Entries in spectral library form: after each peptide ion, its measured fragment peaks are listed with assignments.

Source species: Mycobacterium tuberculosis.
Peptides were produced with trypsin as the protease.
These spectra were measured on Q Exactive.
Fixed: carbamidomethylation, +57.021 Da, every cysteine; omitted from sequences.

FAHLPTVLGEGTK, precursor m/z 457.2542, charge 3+
110.072 37 imm. H
120.082 51 imm. F
127.987 26
129.102 42 y1-18
130.086 31 y1-17
136.075 29
147.113 38 y1
163.132 63
171.111 23 int. LG
175.118 29
185.164 35
187.072 29
215.257 87
217.107 29
221.083 31
225.042 34
239.091 67
264.270 28
267.763 27
299.061 35
305.178 53 y3
356.174 61 b3
469.251 70 b4
491.242 100 y5
492.237 37
604.324 58 y6
964.145 25
1262.577 26
Confidence in the match: secure